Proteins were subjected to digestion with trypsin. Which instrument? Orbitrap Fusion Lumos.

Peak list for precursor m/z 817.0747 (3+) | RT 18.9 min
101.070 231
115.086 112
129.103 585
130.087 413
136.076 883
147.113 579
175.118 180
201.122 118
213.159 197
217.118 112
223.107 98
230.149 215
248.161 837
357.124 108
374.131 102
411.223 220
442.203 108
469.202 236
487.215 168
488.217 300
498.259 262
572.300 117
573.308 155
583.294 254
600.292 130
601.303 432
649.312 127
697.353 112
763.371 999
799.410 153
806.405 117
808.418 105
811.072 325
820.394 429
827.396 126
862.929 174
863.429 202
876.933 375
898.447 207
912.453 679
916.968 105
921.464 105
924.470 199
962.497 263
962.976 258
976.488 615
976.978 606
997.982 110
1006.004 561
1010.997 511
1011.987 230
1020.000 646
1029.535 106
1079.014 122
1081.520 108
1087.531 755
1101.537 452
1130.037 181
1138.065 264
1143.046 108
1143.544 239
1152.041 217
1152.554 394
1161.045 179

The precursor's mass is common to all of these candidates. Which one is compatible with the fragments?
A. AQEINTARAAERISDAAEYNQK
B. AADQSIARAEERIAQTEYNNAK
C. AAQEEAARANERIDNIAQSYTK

Pick C, AAQEEAARANERIDNIAQSYTK.

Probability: 99%
Peak annotations: 147.113 -> y1; 248.161 -> y2; 411.223 -> y3; 498.259 -> y4; 697.353 -> y6; 924.470 -> y8; 827.396 -> b8; 898.447 -> b9; 649.312 -> b12^2+; 763.371 -> b14^2+; 820.394 -> b15^2+; 876.933 -> b16^2+; 912.453 -> b17^2+; 976.488 -> b18^2+; 1020.000 -> b19^2+; 1101.537 -> b20^2+; 1152.041 -> b21^2+; 129.103 -> y1-H2O; 130.087 -> y1-NH3; 230.149 -> y2-H2O; 916.968 -> y16-NH3^2+; 1081.520 -> y19-NH3^2+; 1010.997 -> b19-H2O^2+; 1143.046 -> b21-H2O^2+; 1143.544 -> b21-NH3^2+; 115.086 -> a2; 799.410 -> a8; 811.072 -> p-H2O^3+; 101.070 -> imm(Q); 136.076 -> imm(Y)